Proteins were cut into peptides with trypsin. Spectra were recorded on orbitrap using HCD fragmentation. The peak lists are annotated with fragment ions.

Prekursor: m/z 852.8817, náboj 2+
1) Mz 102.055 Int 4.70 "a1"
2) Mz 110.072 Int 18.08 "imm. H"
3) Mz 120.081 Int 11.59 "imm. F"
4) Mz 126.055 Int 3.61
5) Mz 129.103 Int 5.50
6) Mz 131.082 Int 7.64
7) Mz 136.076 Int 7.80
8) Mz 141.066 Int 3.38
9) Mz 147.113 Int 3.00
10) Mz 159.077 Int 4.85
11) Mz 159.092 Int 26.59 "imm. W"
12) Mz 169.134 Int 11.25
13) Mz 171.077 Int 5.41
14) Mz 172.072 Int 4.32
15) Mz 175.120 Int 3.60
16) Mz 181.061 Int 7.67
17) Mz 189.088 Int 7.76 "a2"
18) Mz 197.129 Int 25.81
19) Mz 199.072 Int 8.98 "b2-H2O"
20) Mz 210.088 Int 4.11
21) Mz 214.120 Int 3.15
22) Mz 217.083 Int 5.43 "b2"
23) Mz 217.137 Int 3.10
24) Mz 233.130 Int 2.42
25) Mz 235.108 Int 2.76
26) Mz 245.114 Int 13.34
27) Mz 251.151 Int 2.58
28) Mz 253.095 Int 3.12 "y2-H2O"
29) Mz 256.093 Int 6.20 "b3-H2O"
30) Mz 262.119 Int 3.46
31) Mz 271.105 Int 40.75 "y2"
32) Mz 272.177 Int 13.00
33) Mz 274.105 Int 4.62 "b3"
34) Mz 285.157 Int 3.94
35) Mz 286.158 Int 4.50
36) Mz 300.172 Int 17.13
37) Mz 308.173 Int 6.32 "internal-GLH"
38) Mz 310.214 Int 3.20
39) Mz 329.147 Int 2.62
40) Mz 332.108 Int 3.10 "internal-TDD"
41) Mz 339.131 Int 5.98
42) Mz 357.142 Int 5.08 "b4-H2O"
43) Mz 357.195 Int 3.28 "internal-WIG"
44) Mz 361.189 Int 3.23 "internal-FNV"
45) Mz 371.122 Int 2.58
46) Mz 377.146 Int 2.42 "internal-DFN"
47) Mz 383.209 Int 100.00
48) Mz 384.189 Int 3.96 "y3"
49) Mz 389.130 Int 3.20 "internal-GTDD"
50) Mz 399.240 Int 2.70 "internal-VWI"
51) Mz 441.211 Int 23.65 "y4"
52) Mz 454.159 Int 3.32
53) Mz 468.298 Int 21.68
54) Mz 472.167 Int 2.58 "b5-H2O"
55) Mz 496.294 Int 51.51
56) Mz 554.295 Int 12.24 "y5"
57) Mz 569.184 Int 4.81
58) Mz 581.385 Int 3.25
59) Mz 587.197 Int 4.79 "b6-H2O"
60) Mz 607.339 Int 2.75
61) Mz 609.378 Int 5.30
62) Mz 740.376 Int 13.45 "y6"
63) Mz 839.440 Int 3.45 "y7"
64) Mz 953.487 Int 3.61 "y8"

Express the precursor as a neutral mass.
Result 1703.749 Da; calc: (m/z − 1.00728) × 2.

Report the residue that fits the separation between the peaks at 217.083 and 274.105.
Subtraction gives 57.022, which matches the residue mass of glycine (G) (57.021).

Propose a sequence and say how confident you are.
ESGTDDFNVWIGLHD (0.99)